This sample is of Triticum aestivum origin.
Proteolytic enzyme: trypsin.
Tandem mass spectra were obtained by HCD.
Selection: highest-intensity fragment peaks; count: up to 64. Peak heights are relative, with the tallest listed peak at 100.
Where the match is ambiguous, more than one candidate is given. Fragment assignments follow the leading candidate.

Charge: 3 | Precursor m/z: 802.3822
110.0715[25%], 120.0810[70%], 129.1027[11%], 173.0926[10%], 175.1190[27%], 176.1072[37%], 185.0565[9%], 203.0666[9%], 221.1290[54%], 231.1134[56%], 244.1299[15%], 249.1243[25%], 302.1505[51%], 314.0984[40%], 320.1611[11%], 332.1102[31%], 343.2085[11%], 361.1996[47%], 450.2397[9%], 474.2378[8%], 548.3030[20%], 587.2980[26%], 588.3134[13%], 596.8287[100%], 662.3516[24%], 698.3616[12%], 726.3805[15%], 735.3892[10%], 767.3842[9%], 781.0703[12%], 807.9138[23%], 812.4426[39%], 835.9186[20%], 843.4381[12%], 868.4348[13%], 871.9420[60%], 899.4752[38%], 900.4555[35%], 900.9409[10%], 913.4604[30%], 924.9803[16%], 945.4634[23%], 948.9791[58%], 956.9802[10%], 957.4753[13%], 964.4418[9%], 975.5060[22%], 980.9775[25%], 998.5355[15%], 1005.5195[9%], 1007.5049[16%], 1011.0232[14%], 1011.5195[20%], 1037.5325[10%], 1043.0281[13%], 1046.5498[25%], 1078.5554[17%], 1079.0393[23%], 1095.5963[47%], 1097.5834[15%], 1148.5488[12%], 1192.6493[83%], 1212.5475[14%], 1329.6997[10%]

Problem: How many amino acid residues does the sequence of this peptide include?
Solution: 21 residues in total.

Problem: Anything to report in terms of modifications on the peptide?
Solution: Yes. To be listed: oxidation on M6.

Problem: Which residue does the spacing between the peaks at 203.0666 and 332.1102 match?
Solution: Taking the difference yields 129.0436, in agreement with glutamate (E), residue mass 129.0426.

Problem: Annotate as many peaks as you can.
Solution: 175.1190 (y1 +R), 343.2085 (y3 +PA), 662.3516 (y11(2+)), 726.3805 (y12(2+) +Q), 807.9138 (y13(2+) +Y), 843.4381 (y14(2+) +A), 871.9420 (y15(2+) +G), 945.4634 (y16(2+) +M(+15.99)), 980.9775 (y17(2+) +A), 203.0666 (b2 +DS), 332.1102 (b3 +E), 1046.5498 (y9-NH3), 913.4604 (y16-CH4SO(2+)), 948.9791 (y17-CH4SO(2+)), 185.0565 (b2-H2O), 314.0984 (b3-H2O), 110.0715 (Imm-H)

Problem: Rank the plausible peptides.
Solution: DSEIAM(+15.99)GAYQPYHLANREPAR 0.99